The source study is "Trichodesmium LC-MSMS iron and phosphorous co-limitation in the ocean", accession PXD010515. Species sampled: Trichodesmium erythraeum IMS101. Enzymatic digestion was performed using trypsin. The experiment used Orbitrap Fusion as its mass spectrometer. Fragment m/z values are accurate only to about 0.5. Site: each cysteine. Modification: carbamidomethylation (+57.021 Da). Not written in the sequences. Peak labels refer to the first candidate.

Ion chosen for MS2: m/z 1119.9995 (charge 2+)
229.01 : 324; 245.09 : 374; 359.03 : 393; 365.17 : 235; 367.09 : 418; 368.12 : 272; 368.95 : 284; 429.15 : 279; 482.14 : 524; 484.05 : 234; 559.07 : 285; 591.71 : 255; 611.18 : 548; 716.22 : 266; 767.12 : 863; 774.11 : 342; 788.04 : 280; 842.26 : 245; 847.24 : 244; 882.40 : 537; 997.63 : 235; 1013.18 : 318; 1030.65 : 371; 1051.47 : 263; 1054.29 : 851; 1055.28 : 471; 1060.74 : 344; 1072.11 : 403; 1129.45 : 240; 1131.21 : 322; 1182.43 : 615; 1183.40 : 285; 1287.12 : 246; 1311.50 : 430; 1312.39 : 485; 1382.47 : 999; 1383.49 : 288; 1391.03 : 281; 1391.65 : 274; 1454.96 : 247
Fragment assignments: 1382.47 = y12 | 767.12 = y6 | 1054.29 = y9 | 1182.43 = y10 | 611.18 = b6 | 882.40 = y7 | 482.14 = b5 | 1055.28 = y9 13C | 1311.50 = y11 | 367.09 = b4 | 359.03 = y3 | 1383.49 = y12 13C | 1183.40 = y10 13C | 591.71 = y10^2+
Best candidate: [-17.0265]-QAALDEVFAEKGDDMNYPSR
Confidence: 0.99
Molecular formula: C96H143N25O35S
Matched intensity: 49%
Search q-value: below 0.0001
Protein match: 6-phosphogluconolactonase (pgl, Q118T7)
Location: 199-218
Organism: Trichodesmium erythraeum
Neutral mass: 2237.984 Da